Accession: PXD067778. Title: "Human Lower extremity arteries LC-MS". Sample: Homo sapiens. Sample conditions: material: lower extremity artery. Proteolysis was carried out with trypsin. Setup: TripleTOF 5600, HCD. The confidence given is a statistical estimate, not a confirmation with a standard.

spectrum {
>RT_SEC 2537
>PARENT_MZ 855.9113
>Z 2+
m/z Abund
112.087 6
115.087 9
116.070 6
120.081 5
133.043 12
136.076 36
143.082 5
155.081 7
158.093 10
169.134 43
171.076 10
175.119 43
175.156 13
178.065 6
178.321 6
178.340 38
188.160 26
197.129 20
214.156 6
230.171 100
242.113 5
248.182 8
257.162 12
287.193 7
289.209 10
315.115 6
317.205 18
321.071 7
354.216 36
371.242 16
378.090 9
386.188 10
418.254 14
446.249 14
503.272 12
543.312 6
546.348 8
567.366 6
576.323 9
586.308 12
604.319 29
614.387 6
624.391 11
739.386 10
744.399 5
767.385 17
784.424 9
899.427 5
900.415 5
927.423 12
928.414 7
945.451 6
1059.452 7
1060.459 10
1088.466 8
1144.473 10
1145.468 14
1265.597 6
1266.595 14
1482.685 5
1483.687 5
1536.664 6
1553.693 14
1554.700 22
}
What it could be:
1. (+229.16)-SEGTYC(+57.02)C(+57.02)GPVPVR (99%)
PTMs: a TMT 6/10/11-plex tag on the N-terminus, carbamidomethylation on C6 and carbamidomethylation on C7
Mass error: +0.7 ppm
Backbone bonds with an ion: 10 of 12
Source protein: Protein-glutamine gamma-glutamyltransferase 2 (TGM2, P21980)
Protein positions: 365-377
Neutral mass: 1709.808 Da
Order not shown by the fragments: P9-V10, P11-V12
Fragment ions:
230.171 → tag ion
175.119 → y1
354.216 → y3-NH3
136.076 → imm Y
604.319 → b4
317.205 → b1
767.385 → b5
371.242 → y3
446.249 → b2
418.254 → a2
257.162 → y2-NH3
586.308 → b4-H2O
927.423 → b6
133.043 → imm C(cam)
503.272 → b3
624.391 → y6
289.209 → a1
158.093 → y1-NH3
739.386 → a5
1144.473 → b8
576.323 → a4
784.424 → y7
567.366 → y5
315.115 → int. C(+57.02)GP
112.087 → imm R-NH3
1265.597 → y11
899.427 → a6